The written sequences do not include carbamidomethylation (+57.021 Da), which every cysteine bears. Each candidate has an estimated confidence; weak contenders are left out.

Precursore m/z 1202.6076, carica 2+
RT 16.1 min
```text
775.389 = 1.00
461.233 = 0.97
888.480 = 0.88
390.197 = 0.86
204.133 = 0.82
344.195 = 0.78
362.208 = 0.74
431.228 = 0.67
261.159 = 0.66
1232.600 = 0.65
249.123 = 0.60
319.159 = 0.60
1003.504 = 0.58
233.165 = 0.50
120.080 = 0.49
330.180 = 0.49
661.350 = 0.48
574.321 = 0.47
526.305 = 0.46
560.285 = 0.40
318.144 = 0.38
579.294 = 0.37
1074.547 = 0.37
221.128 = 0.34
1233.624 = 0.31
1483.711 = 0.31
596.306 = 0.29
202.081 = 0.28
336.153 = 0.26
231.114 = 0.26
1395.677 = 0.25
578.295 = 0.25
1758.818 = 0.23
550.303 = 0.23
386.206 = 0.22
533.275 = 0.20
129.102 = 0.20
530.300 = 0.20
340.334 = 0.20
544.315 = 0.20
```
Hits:
#1 LFTFSLVNSYGTADINSLAADGK (prob. 99%)
Monoisotopic mass: 2403.1958 Da
Mass error: +2.0 ppm
Bonds covered: 15 of 22
Matched peaks:
y8 775.389
y5 461.233
y9 888.480
y4 390.197
y2 204.133
b3-H2O 344.195
b3 362.208
b2 261.159
y13 1232.600
FT internal 249.123
y3 319.159
y10 1003.504
a2 233.165
imm(F) 120.080
y7 661.350
y6 574.321
TFS-H2O internal 318.144
y12-H2O++ 579.294
y11 1074.547
FT-CO internal 221.128
b5 596.306
NS internal 202.081
TFS internal 336.153
FT-H2O internal 231.114
y14 1395.677
b5-H2O 578.295
y1-H2O 129.102

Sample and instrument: The sample was digested using trypsin. Spectra from Orbitrap Fusion Lumos.